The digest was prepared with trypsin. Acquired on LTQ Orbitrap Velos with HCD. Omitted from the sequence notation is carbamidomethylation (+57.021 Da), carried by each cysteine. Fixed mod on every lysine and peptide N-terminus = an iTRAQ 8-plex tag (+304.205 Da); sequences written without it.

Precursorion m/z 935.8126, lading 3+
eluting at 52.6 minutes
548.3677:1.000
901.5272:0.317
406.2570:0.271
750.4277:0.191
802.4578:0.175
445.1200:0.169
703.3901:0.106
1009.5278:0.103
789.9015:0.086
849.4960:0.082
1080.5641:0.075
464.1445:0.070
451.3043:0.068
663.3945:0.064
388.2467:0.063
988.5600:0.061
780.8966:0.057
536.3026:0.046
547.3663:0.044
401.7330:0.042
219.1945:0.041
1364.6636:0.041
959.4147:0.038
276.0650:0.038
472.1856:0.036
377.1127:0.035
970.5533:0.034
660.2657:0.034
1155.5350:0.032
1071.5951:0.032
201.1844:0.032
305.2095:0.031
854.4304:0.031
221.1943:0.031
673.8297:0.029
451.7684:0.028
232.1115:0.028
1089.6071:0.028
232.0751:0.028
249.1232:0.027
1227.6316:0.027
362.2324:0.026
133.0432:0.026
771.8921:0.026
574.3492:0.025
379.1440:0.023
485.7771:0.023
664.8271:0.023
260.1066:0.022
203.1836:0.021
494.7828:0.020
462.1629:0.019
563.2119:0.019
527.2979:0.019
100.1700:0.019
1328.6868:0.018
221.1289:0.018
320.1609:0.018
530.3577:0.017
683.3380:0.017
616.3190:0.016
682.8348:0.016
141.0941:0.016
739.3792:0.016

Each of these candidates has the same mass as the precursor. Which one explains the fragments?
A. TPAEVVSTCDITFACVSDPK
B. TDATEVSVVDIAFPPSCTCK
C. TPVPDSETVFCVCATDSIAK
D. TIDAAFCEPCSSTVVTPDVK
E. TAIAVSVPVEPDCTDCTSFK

Candidate A.

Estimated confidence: very high
Marked peaks: 548.3677 y2, 663.3945 y3, 750.4277 y4, 849.4960 y5, 1009.5278 y6, 1080.5641 y7, 1227.6316 y8, 1328.6868 y9, 406.2570 b1, 574.3492 b3, 703.3901 b4, 802.4578 b5, 901.5272 b6, 988.5600 b7, 1089.6071 b8, 1364.6636 b10, 530.3577 y2-H2O, 970.5533 b7-H2O, 1071.5951 b8-H2O, 221.1289 int(TF-CO), 232.0751 int(AC), 232.1115 int(CV-CO), 249.1232 int(TF), 260.1066 int(CV), 276.0650 int(CD), 320.1609 int(TFA), 377.1127 int(TCD), 379.1440 int(FAC), 462.1629 int(CVSD), 464.1445 int(STCD), 133.0432 imm C(cam), 305.2095 tag ion